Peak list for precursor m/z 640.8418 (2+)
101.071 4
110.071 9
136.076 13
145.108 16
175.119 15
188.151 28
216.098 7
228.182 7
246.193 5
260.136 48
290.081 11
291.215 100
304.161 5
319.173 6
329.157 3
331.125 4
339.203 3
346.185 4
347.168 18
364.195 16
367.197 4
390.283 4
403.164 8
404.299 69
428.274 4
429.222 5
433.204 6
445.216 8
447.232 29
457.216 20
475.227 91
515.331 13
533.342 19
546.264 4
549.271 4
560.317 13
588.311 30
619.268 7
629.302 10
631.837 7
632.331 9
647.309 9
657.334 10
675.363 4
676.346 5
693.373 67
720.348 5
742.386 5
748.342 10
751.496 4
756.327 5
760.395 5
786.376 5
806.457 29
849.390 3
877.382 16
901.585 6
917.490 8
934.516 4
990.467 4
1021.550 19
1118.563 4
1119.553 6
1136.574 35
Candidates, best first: {"(+144.10)-DSQIC(+57.02)ELK(+144.10)": "99%"}
Error: +0.4 ppm; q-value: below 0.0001
Fragment assignments: 101.07 (Q immonium), 145.11 (whole tag), 216.10 (SQ internal), 260.14 (b(1)), 290.08 (C(+57.02)E internal), 291.22 (y(1)), 319.17 (a(2)), 329.16 (b(2)-18), 347.17 (b(2)), 403.16 (IC(+57.02)E internal), 404.30 (y(2)), 447.23 (a(3)), 457.22 (b(3)-18), 475.23 (b(3)), 515.33 (y(3)-18), 533.34 (y(3)), 560.32 (a(4)), 588.31 (b(4)), 631.84 (precursor-18^2), 632.33 (precursor-17^2), 675.36 (y(4)-18), 676.35 (y(4)-17), 693.37 (y(4)), 720.35 (a(5)), 748.34 (b(5)), 806.46 (y(5)), 849.39 (a(6)), 877.38 (b(6)), 917.49 (y(6)-17), 934.52 (y(6)), 990.47 (b(7)), 1021.55 (y(7))

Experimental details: The sample originates from Mus musculus. Sample conditions: material: sperm; itraq mix: Cmtm4 knockout and wild type. Protease: trypsin. Measured on Q Exactive.